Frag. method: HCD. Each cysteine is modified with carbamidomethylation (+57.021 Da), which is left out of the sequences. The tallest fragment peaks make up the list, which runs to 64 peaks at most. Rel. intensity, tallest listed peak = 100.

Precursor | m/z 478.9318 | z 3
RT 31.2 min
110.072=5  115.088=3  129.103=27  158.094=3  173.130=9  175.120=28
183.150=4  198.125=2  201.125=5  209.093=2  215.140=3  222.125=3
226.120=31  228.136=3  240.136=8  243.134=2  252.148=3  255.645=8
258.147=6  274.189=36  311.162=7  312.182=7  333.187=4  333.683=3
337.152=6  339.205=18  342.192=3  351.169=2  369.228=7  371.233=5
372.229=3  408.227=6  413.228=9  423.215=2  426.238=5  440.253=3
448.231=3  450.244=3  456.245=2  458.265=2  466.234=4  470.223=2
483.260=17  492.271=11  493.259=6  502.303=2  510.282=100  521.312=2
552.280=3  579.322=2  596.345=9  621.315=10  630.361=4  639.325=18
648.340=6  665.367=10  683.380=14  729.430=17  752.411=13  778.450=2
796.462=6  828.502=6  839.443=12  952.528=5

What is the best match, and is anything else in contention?
KEPQISIEPTHR, confident

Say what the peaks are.
510.282 → y4
226.120 → internal PQ
175.120 → y1
639.325 → y5
339.205 → internal PQI
483.260 → b4
683.380 → b6
752.411 → y6
839.443 → y7
492.271 → y4-H2O
665.367 → b6-H2O
621.315 → y5-H2O
413.228 → y3
173.130 → internal IS-CO
596.345 → b5
240.136 → b2-H2O
255.645 → y4(2+)
312.182 → y2
311.162 → y5-H2O(2+)
493.259 → y4-NH3
796.462 → b7
258.147 → b2
110.072 → Imm-H
426.238 → internal PQIS
201.125 → internal IS
952.528 → y8
466.234 → b4-NH3
333.187 → b6-H2O(2+)
215.140 → internal IE-CO
342.192 → b6(2+)
158.094 → y1-NH3
333.683 → b6-NH3(2+)
243.134 → internal IE
198.125 → internal PQ-CO
579.322 → b5-NH3
778.450 → b7-H2O

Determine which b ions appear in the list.
b2, b4, b5, b6 and b7.

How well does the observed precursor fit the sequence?
The theoretical value, m/z 478.9282, yields a relative error of +7.6 ppm.